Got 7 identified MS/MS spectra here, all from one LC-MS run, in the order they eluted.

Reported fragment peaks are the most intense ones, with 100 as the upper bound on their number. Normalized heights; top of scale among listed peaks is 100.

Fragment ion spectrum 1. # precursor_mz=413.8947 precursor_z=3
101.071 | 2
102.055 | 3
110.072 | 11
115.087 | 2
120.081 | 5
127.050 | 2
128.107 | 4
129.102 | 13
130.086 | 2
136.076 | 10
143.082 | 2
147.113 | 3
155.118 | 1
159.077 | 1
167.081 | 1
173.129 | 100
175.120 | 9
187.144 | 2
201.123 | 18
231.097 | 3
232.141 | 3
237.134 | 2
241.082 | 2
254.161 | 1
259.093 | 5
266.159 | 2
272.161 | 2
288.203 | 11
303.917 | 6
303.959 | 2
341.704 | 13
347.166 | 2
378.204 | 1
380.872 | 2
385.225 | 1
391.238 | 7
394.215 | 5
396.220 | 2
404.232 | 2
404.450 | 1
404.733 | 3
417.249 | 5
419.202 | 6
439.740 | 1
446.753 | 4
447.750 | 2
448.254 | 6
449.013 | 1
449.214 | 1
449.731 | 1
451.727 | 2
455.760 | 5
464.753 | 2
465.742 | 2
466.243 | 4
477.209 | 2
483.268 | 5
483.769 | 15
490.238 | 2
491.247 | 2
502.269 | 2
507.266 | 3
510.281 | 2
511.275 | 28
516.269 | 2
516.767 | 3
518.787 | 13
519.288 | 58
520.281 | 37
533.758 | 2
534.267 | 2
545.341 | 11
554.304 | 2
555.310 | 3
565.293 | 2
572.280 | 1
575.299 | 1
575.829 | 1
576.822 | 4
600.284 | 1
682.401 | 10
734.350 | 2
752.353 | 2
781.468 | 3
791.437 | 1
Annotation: y1 (175.120), y2 (288.203), y3 (417.249), y4 (545.341), y5 (682.401), y5(2+) (341.704), y6 (781.468), y6(2+) (391.238), y7(2+) (455.760), y8(2+) (520.281), y9(2+) (576.822), b2 (201.123), y7-H2O(2+) (446.753), y8-H2O(2+) (511.275), a2 (173.129), int(EE-CO) (231.097), int(VH) (237.134), int(EE-H2O) (241.082), int(EE) (259.093), int(HK) (266.159), imm E (102.055), imm H (110.072)
Hits: {"SIEEVHKEIR": "99%"}
Share of listed intensity explained: 54% | Cleavages seen: 9 of 9 | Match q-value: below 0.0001 | Organism: Mus musculus

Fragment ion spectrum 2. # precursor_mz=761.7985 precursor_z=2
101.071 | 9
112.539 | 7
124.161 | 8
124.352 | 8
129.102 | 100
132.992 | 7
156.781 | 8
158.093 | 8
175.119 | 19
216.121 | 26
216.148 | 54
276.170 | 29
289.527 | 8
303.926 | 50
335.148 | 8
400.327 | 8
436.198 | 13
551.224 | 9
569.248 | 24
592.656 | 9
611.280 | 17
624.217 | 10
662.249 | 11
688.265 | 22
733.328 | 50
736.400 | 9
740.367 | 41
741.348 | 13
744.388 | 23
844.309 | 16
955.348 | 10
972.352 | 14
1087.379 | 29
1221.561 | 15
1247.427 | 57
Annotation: y1 (175.119), y2 (335.148), y4 (569.248), y6 (844.309), y7 (972.352), y8 (1087.379), y9 (1247.427), y9(2+) (624.217), y10(2+) (688.265), b2 (276.170), b3 (436.198), b4 (551.224), y1-NH3 (158.093), y7-NH3 (955.348), b5-NH3 (662.249), imm Q (101.071)
Hits: {"FKC[Carbamidomethyl]DQC[Carbamidomethyl]DYAC[Carbamidomethyl]R": "99%"}
Share of listed intensity explained: 38% | Cleavages seen: 8 of 10 | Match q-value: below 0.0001 | Organism: Mus musculus

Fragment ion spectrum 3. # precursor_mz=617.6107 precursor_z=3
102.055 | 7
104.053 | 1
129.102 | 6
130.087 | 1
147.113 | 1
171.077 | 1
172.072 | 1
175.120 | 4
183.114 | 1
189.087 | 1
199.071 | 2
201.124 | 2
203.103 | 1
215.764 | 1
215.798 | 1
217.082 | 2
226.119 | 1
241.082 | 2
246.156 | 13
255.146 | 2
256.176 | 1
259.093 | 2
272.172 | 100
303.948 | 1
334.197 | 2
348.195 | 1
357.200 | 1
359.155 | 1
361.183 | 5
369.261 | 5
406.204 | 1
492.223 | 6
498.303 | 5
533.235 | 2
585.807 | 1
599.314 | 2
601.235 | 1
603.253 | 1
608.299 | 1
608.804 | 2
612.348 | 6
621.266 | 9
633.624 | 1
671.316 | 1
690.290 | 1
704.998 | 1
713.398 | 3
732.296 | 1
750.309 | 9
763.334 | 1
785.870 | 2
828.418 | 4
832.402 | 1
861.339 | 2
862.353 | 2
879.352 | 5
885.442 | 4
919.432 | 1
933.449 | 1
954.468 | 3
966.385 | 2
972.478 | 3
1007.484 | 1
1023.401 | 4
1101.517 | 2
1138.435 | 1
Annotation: y1 (175.120), y2 (246.156), y3 (361.183), y4 (492.223), y5 (621.266), y6 (750.309), y7 (879.352), y8 (966.385), y9 (1023.401), y10 (1138.435), b2 (256.176), b3 (369.261), b4 (498.303), b5 (612.348), b6 (713.398), b6(2+) (357.200), b7 (828.418), b8 (885.442), b9 (972.478), b10 (1101.517), y5-H2O (603.253), y6-H2O (732.296), y7-H2O (861.339), b6-H2O(2+) (348.195), b7-NH3(2+) (406.204), b9-H2O (954.468), imm E (102.055), imm M (104.053)
Hits: {"RVIENTDGSEEEMDAR": "99%"}
Share of listed intensity explained: 41% | Cleavages seen: 14 of 15 | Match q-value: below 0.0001 | Organism: Mus musculus

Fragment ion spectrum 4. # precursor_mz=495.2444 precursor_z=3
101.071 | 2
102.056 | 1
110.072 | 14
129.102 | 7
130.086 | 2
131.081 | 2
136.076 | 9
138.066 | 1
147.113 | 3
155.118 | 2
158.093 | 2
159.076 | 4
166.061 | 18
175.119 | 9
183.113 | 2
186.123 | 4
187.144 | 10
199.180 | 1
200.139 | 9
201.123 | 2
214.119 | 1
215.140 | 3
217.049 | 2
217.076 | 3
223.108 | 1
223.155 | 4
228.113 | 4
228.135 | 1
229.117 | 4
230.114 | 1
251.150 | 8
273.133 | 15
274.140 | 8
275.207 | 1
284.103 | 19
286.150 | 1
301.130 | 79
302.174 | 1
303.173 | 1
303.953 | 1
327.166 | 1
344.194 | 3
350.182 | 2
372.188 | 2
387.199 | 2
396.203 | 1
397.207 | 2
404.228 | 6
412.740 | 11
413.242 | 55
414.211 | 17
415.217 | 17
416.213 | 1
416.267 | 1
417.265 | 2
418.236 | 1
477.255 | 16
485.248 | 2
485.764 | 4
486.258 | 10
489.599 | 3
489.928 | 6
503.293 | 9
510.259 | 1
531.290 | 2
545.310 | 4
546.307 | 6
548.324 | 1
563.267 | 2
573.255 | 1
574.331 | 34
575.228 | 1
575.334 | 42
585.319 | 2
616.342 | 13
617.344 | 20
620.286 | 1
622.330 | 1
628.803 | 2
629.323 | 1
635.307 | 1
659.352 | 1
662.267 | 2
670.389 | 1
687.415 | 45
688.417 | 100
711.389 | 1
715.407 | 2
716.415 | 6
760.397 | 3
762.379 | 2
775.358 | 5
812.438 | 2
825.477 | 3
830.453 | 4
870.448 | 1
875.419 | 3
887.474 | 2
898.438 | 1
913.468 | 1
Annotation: y1 (147.113), y2 (275.207), y4 (548.324), y5 (711.389), y6 (812.438), y10(2+) (628.803), b2 (228.135), y1-H2O (129.102), y1-NH3 (130.086), y4-NH3 (531.290), y9-NH3(2+) (563.267), y10-NH3(2+) (620.286), a2 (200.139), imm Y (136.076)
Hits: {"NINNDTTYC[Carbamidomethyl]IKK": "90%"}
Share of listed intensity explained: 6% | Cleavages seen: 6 of 11 | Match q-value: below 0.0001 | Organism: Mus musculus
Looks chimeric with: YHLAVTQR, charge 2, m/z 494.27; its peaks: y1 (175.119), b2 (301.130), y3 (404.228), b4 (485.248), y4 (503.293), y5 (574.331), y6 (687.415)

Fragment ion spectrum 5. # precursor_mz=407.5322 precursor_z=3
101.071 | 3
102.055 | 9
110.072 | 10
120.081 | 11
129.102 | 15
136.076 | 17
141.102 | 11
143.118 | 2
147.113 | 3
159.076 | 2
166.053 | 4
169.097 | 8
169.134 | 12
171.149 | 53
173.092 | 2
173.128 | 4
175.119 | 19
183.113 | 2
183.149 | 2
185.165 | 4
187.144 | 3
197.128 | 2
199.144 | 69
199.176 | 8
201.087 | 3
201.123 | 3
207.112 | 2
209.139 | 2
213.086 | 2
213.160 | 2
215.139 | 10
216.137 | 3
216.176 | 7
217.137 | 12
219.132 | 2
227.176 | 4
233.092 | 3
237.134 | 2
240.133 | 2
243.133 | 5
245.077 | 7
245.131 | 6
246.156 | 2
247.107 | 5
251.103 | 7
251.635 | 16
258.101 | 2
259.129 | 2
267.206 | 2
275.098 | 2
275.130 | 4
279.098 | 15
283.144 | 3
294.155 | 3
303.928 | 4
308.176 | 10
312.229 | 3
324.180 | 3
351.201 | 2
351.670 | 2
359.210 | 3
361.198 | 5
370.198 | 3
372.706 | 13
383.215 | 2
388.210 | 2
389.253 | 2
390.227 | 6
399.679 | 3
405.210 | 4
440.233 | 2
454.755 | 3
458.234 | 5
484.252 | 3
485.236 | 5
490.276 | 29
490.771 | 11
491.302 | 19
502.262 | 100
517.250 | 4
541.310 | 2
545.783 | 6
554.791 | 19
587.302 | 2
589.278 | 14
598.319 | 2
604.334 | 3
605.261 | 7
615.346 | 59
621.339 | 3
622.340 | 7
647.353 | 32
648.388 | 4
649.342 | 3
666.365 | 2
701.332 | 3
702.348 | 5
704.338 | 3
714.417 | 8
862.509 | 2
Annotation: y1 (175.119), y2 (361.198), y4 (605.261), y5 (704.338), b2 (275.130), b3 (388.210), b4 (517.250), b4(2+) (259.129), b3-H2O (370.198), b5-H2O (598.319), imm E (102.055), imm H (110.072)
Hits: {"HHLEVDEWR": "90%"}
Share of listed intensity explained: 8% | Cleavages seen: 6 of 8 | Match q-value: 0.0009 | Organism: Mus musculus
Looks chimeric with: VVIPTER, charge 2, m/z 407.25; its peaks: b2 (199.144), b3 (312.229), y3 (405.210), y4 (502.262), y5 (615.346), y6 (714.417)

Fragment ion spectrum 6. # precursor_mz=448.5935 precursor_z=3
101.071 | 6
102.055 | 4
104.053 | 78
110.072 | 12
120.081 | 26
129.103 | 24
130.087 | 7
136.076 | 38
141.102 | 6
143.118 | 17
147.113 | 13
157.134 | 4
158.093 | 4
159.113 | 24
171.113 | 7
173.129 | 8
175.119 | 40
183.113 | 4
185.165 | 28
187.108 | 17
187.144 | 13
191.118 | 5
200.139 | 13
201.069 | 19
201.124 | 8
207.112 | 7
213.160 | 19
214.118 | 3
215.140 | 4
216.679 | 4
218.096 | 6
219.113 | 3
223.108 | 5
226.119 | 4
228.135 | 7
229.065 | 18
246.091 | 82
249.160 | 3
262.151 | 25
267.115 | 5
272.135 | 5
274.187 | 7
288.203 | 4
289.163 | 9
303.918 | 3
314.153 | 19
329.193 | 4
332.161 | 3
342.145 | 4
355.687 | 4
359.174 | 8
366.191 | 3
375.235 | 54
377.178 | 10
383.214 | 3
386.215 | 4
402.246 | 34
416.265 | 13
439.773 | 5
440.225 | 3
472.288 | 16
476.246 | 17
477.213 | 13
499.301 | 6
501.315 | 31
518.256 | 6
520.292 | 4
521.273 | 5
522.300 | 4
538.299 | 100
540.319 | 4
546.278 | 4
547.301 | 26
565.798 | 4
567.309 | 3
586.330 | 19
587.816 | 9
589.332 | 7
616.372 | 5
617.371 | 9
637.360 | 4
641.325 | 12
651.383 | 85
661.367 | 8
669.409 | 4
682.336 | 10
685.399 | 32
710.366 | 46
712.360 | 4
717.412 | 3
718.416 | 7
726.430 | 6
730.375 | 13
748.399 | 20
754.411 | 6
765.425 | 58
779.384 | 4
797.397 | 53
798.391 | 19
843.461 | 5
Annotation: y1 (175.119), y2 (289.163), y3 (402.246), y4 (501.315), b8 (730.375), b9 (843.461), y1-NH3 (158.093), y2-NH3 (272.135), b8-H2O (712.360)
Hits: {"GTTKVDAGLVLNR": "90%"}
Share of listed intensity explained: 10% | Cleavages seen: 5 of 12 | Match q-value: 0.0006 | Organism: Mus musculus

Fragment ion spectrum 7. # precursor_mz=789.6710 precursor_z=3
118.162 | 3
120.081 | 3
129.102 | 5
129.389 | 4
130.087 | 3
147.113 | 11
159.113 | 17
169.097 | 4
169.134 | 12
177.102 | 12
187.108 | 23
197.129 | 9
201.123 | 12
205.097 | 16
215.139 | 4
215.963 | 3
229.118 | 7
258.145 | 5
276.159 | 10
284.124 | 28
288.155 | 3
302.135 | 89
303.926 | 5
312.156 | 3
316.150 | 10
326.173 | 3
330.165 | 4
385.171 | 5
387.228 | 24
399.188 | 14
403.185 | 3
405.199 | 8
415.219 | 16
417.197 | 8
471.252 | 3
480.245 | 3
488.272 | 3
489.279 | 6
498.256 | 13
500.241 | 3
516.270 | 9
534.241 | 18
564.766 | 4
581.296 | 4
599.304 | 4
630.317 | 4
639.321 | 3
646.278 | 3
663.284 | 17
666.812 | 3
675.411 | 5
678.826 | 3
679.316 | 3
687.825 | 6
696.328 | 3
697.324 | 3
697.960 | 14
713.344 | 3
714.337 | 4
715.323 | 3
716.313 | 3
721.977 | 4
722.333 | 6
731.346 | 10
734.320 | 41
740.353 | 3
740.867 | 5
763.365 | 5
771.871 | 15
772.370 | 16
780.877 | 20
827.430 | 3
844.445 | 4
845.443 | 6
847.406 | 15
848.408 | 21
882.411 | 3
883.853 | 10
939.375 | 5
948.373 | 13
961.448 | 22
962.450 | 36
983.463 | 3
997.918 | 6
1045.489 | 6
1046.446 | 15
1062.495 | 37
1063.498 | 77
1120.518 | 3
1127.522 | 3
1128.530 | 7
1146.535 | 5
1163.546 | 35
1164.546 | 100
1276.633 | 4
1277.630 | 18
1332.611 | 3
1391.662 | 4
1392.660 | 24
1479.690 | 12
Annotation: y4 (489.279), y7 (882.411), y8 (983.463), y9 (1120.518), y11 (1332.611), y11(2+) (666.812), y15(2+) (883.853), y16(2+) (948.373), y17(2+) (997.918), y18(2+) (1046.446), y18(3+) (697.960), b2 (205.097), y16-H2O(2+) (939.375), a2 (177.102), imm F (120.081)
Hits: {"GFAPVEGC[Carbamidomethyl]GC[Carbamidomethyl]PDHTFMDEKGR": "90%"}
Share of listed intensity explained: 10% | Cleavages seen: 10 of 20 | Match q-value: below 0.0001 | Organism: Mus musculus

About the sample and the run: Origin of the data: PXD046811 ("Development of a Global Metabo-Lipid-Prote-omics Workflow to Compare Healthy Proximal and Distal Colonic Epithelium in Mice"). The sample comes from Mus musculus. The proteins underwent trypsin digestion. The peptide ions were fragmented by HCD; the mass spectrometer was Q Exactive HF-X.